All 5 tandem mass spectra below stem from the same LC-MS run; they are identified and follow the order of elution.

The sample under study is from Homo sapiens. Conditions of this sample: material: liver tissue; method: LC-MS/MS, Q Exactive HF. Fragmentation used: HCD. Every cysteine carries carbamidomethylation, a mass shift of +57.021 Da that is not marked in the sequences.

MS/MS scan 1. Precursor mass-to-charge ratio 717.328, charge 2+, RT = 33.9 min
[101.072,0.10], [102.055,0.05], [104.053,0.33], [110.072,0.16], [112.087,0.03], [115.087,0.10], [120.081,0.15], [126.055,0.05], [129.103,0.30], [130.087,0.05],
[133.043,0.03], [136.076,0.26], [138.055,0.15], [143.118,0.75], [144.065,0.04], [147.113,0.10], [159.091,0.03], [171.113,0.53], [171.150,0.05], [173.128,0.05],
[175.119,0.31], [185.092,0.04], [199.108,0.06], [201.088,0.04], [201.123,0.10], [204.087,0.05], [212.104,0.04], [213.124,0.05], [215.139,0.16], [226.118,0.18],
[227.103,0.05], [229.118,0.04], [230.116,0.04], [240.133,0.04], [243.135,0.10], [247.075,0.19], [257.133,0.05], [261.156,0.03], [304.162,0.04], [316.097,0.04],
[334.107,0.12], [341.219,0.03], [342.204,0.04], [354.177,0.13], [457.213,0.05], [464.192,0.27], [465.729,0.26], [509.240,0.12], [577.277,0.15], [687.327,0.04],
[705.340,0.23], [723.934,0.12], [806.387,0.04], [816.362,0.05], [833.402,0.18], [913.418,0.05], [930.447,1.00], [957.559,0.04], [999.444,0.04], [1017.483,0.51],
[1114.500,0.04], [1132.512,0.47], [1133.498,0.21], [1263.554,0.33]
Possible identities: {"AVMDSPQQICER": "confident"}
Measured neutral mass: 1432.641 Da
Residues the ladder does not order: A1-V2
Fragment matches:
[101.072,0.10] (immonium Q), [102.055,0.05] (immonium E), [104.053,0.33] (immonium M), [110.072,0.16] (?), [112.087,0.03] (immonium R-NH3), [115.087,0.10] (?), [120.081,0.15] (?), [126.055,0.05] (?), [129.103,0.30] (?), [130.087,0.05] (?),
[133.043,0.03] (immonium C(cam)), [136.076,0.26] (?), [138.055,0.15] (?), [143.118,0.75] (a_2), [144.065,0.04] (?), [147.113,0.10] (?), [159.091,0.03] (?), [171.113,0.53] (b_2), [171.150,0.05] (?), [173.128,0.05] (?),
[175.119,0.31] (y_1), [185.092,0.04] (int(SP)), [199.108,0.06] (?), [201.088,0.04] (?), [201.123,0.10] (?), [204.087,0.05] (?), [212.104,0.04] (?), [213.124,0.05] (?), [215.139,0.16] (?), [226.118,0.18] (int(PQ)),
[227.103,0.05] (?), [229.118,0.04] (?), [230.116,0.04] (?), [240.133,0.04] (?), [243.135,0.10] (?), [247.075,0.19] (int(MD)), [257.133,0.05] (?), [261.156,0.03] (?), [304.162,0.04] (y_2), [316.097,0.04] (int(MDS-H2O)),
[334.107,0.12] (int(MDS)), [341.219,0.03] (?), [342.204,0.04] (?), [354.177,0.13] (int(PQQ)), [457.213,0.05] (y_7-NH3²⁺), [464.192,0.27] (y_3), [465.729,0.26] (y_7²⁺), [509.240,0.12] (y_8²⁺), [577.277,0.15] (y_4), [687.327,0.04] (y_5-H2O),
[705.340,0.23] (y_5), [723.934,0.12] (?), [806.387,0.04] (?), [816.362,0.05] (y_6-NH3), [833.402,0.18] (y_6), [913.418,0.05] (y_7-NH3), [930.447,1.00] (y_7), [957.559,0.04] (?), [999.444,0.04] (?), [1017.483,0.51] (y_8),
[1114.500,0.04] (y_9-H2O), [1132.512,0.47] (y_9), [1133.498,0.21] (?), [1263.554,0.33] (y_10)

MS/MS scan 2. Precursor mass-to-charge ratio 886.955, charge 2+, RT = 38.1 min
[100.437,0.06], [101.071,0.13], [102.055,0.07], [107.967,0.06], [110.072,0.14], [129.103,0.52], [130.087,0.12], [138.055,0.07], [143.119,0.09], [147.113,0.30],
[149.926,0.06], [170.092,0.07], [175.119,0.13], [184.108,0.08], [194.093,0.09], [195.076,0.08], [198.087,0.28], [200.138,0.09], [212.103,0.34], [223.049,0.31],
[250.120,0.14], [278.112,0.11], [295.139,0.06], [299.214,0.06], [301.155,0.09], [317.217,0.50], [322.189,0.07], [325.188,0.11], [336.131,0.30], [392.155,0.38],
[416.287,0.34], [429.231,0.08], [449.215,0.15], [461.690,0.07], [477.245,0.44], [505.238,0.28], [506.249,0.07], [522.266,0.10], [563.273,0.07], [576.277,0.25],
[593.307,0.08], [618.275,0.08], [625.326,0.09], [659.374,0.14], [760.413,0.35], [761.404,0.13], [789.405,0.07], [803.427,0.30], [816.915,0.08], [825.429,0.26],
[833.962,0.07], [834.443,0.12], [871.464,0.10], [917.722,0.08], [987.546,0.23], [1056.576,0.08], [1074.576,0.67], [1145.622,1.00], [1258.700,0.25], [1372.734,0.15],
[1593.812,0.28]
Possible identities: {"[Acetyl]-M[Oxidation]NPNIASVQTNEVGLK": "probable"}
Measured neutral mass: 1771.895 Da
Residues the ladder does not order: M1-P3, V8-Q9, N11-E12, G14-L15
Fragment matches:
[100.437,0.06] (?), [101.071,0.13] (immonium Q), [102.055,0.07] (immonium E), [107.967,0.06] (?), [110.072,0.14] (?), [129.103,0.52] (y_1-H2O), [130.087,0.12] (y_1-NH3), [138.055,0.07] (?), [143.119,0.09] (?), [147.113,0.30] (y_1),
[149.926,0.06] (?), [170.092,0.07] (?), [175.119,0.13] (?), [184.108,0.08] (?), [194.093,0.09] (?), [195.076,0.08] (?), [198.087,0.28] (?), [200.138,0.09] (?), [212.103,0.34] (?), [223.049,0.31] (?),
[250.120,0.14] (?), [278.112,0.11] (?), [295.139,0.06] (?), [299.214,0.06] (?), [301.155,0.09] (?), [317.217,0.50] (y_3), [322.189,0.07] (?), [325.188,0.11] (int(PNI)), [336.131,0.30] (?), [392.155,0.38] (?),
[416.287,0.34] (y_4), [429.231,0.08] (?), [449.215,0.15] (?), [461.690,0.07] (?), [477.245,0.44] (?), [505.238,0.28] (?), [506.249,0.07] (?), [522.266,0.10] (?), [563.273,0.07] (?), [576.277,0.25] (?),
[593.307,0.08] (?), [618.275,0.08] (?), [625.326,0.09] (?), [659.374,0.14] (y_6), [760.413,0.35] (y_7), [761.404,0.13] (?), [789.405,0.07] (?), [803.427,0.30] (?), [816.915,0.08] (?), [825.429,0.26] (?),
[833.962,0.07] (?), [834.443,0.12] (?), [871.464,0.10] (y_8-NH3), [917.722,0.08] (?), [987.546,0.23] (y_9), [1056.576,0.08] (y_10-H2O), [1074.576,0.67] (y_10), [1145.622,1.00] (y_11), [1258.700,0.25] (y_12), [1372.734,0.15] (y_13),
[1593.812,0.28] (?)

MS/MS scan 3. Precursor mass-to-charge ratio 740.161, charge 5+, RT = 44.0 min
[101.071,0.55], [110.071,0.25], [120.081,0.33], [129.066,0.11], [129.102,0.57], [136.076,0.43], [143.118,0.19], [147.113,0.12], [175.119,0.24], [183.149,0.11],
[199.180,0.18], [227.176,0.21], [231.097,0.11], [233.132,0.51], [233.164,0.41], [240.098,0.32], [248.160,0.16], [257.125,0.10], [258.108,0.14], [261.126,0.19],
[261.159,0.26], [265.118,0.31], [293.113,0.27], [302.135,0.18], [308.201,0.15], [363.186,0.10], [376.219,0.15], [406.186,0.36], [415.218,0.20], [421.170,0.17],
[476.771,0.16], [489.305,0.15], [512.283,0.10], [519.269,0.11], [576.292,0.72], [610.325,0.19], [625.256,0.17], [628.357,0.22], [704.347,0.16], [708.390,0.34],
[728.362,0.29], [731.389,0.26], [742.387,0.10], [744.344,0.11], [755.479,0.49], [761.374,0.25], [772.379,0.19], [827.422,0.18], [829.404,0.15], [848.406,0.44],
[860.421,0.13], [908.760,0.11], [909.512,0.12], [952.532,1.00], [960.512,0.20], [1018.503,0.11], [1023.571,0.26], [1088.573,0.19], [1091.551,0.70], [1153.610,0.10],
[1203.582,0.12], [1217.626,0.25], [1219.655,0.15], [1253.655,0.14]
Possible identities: {"YEQPPLVQQQGAGSEHIDHHIQGQGLSGQGLCAR as its M+1 isotope": "probable"}
Measured neutral mass: 3695.769 Da (M+1 peak)
Residues the ladder does not order: Y1-E2, P4-L6, Q8-Q22, G23-Q24, G25-L26, C32-A33
Fragment matches:
[101.071,0.55] (immonium Q), [110.071,0.25] (immonium H), [120.081,0.33] (?), [129.066,0.11] (?), [129.102,0.57] (?), [136.076,0.43] (immonium Y), [143.118,0.19] (?), [147.113,0.12] (?), [175.119,0.24] (y_1), [183.149,0.11] (?),
[199.180,0.18] (?), [227.176,0.21] (?), [231.097,0.11] (?), [233.132,0.51] (?), [233.164,0.41] (?), [240.098,0.32] (?), [248.160,0.16] (?), [257.125,0.10] (int(QGA)), [258.108,0.14] (?), [261.126,0.19] (?),
[261.159,0.26] (?), [265.118,0.31] (a_2), [293.113,0.27] (b_2), [302.135,0.18] (?), [308.201,0.15] (?), [363.186,0.10] (?), [376.219,0.15] (?), [406.186,0.36] (y_3), [415.218,0.20] (?), [421.170,0.17] (b_3),
[476.771,0.16] (?), [489.305,0.15] (?), [512.283,0.10] (?), [519.269,0.11] (y_4), [576.292,0.72] (y_5), [610.325,0.19] (?), [625.256,0.17] (?), [628.357,0.22] (?), [704.347,0.16] (y_6), [708.390,0.34] (?),
[728.362,0.29] (b_6), [731.389,0.26] (?), [742.387,0.10] (?), [744.344,0.11] (y_7-NH3), [755.479,0.49] (?), [761.374,0.25] (y_7), [772.379,0.19] (?), [827.422,0.18] (b_7), [829.404,0.15] (?), [848.406,0.44] (y_8),
[860.421,0.13] (?), [908.760,0.11] (?), [909.512,0.12] (?), [952.532,1.00] (?), [960.512,0.20] (?), [1018.503,0.11] (y_10), [1023.571,0.26] (?), [1088.573,0.19] (?), [1091.551,0.70] (?), [1153.610,0.10] (?),
[1203.582,0.12] (y_12), [1217.626,0.25] (?), [1219.655,0.15] (?), [1253.655,0.14] (?)

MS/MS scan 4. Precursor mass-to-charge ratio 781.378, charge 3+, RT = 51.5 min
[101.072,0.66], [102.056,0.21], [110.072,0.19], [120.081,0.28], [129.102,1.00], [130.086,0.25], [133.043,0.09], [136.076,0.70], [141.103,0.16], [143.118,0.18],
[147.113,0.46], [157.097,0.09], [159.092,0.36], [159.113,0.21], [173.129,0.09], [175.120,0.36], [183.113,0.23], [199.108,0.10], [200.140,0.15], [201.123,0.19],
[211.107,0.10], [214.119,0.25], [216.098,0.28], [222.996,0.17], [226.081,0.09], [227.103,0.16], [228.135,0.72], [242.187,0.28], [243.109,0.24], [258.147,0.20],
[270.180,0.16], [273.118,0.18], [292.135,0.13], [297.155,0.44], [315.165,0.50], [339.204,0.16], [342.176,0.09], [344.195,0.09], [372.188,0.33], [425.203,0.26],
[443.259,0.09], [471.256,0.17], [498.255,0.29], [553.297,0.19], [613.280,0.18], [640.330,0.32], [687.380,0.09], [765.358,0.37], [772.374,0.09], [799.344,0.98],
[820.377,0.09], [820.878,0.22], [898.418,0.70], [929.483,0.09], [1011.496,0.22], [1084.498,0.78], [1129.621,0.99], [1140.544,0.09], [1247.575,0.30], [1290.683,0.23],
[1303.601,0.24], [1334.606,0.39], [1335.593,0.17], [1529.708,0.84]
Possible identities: {"VSQGVVNQPEYEEEISKYDK as its M+1 isotope": "probable"}
Measured neutral mass: 2341.112 Da (M+1 peak)
Residues the ladder does not order: V1-Q3, V6-Q8, P9-E10, E13-I15, Y18-D19
Fragment matches:
[101.072,0.66] (immonium Q), [102.056,0.21] (immonium E), [110.072,0.19] (?), [120.081,0.28] (?), [129.102,1.00] (y_1-H2O), [130.086,0.25] (y_1-NH3), [133.043,0.09] (?), [136.076,0.70] (immonium Y), [141.103,0.16] (?), [143.118,0.18] (?),
[147.113,0.46] (y_1), [157.097,0.09] (?), [159.092,0.36] (?), [159.113,0.21] (a_2), [173.129,0.09] (?), [175.120,0.36] (?), [183.113,0.23] (?), [199.108,0.10] (?), [200.140,0.15] (?), [201.123,0.19] (?),
[211.107,0.10] (?), [214.119,0.25] (?), [216.098,0.28] (?), [222.996,0.17] (?), [226.081,0.09] (?), [227.103,0.16] (?), [228.135,0.72] (?), [242.187,0.28] (?), [243.109,0.24] (?), [258.147,0.20] (?),
[270.180,0.16] (?), [273.118,0.18] (int(SQG)), [292.135,0.13] (?), [297.155,0.44] (b_3-H2O), [315.165,0.50] (b_3), [339.204,0.16] (?), [342.176,0.09] (int(VNQ)), [344.195,0.09] (a_4), [372.188,0.33] (b_4), [425.203,0.26] (y_3),
[443.259,0.09] (a_5), [471.256,0.17] (b_5), [498.255,0.29] (?), [553.297,0.19] (y_4), [613.280,0.18] (?), [640.330,0.32] (y_5), [687.380,0.09] (?), [765.358,0.37] (y_12²⁺), [772.374,0.09] (?), [799.344,0.98] (?),
[820.377,0.09] (y_13-H2O²⁺), [820.878,0.22] (y_13-NH3²⁺), [898.418,0.70] (?), [929.483,0.09] (?), [1011.496,0.22] (y_8), [1084.498,0.78] (?), [1129.621,0.99] (?), [1140.544,0.09] (y_9), [1247.575,0.30] (?), [1290.683,0.23] (?),
[1303.601,0.24] (y_10), [1334.606,0.39] (?), [1335.593,0.17] (?), [1529.708,0.84] (y_12)
Another precursor seems to contribute: LNSYWVGEDSTYK (2+, m/z 781.36): 228.14: b_2, 498.26: y_4, 613.28: y_5, 799.34: y_7, 898.42: y_8, 1084.50: y_9

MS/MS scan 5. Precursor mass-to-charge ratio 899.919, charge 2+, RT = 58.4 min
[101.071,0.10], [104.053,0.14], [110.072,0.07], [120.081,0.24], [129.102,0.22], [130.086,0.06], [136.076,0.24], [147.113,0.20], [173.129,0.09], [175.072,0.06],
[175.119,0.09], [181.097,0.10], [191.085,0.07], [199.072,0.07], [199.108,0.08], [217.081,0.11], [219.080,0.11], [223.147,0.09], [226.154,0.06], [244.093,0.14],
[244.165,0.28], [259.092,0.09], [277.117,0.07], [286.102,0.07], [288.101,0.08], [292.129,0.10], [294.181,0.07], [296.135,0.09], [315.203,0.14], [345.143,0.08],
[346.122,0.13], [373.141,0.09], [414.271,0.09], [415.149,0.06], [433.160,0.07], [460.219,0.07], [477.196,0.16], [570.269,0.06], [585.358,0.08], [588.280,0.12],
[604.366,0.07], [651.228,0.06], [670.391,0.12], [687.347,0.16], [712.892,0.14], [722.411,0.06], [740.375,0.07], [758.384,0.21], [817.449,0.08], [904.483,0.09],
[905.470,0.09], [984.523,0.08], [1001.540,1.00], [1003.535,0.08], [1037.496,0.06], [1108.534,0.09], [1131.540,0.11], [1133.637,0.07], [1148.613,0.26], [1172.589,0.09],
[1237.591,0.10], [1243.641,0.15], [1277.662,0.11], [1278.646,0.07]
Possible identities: {"MSSSEEFPSFGAQVAPK": "confident"}
Measured neutral mass: 1797.823 Da
Residues the ladder does not order: M1-S2, S3-E5, G11-Q13
Fragment matches:
[101.071,0.10] (immonium Q), [104.053,0.14] (immonium M), [110.072,0.07] (?), [120.081,0.24] (immonium F), [129.102,0.22] (y_1-H2O), [130.086,0.06] (y_1-NH3), [136.076,0.24] (?), [147.113,0.20] (y_1), [173.129,0.09] (?), [175.072,0.06] (int(SS)),
[175.119,0.09] (?), [181.097,0.10] (?), [191.085,0.07] (a_2), [199.072,0.07] (int(SE-H2O)), [199.108,0.08] (?), [217.081,0.11] (int(SE)), [219.080,0.11] (b_2), [223.147,0.09] (?), [226.154,0.06] (y_2-H2O), [244.093,0.14] (?),
[244.165,0.28] (y_2), [259.092,0.09] (int(EE)), [277.117,0.07] (int(EF)), [286.102,0.07] (?), [288.101,0.08] (b_3-H2O), [292.129,0.10] (int(SFG)), [294.181,0.07] (?), [296.135,0.09] (?), [315.203,0.14] (y_3), [345.143,0.08] (?),
[346.122,0.13] (int(SEE)), [373.141,0.09] (?), [414.271,0.09] (y_4), [415.149,0.06] (?), [433.160,0.07] (?), [460.219,0.07] (int(PSFGA)), [477.196,0.16] (?), [570.269,0.06] (?), [585.358,0.08] (?), [588.280,0.12] (int(PSFGAQ)),
[604.366,0.07] (?), [651.228,0.06] (b_6), [670.391,0.12] (y_7), [687.347,0.16] (?), [712.892,0.14] (?), [722.411,0.06] (?), [740.375,0.07] (?), [758.384,0.21] (?), [817.449,0.08] (y_8), [904.483,0.09] (y_9),
[905.470,0.09] (?), [984.523,0.08] (y_10-NH3), [1001.540,1.00] (y_10), [1003.535,0.08] (?), [1037.496,0.06] (?), [1108.534,0.09] (?), [1131.540,0.11] (?), [1133.637,0.07] (?), [1148.613,0.26] (y_11), [1172.589,0.09] (?),
[1237.591,0.10] (?), [1243.641,0.15] (?), [1277.662,0.11] (y_12), [1278.646,0.07] (?)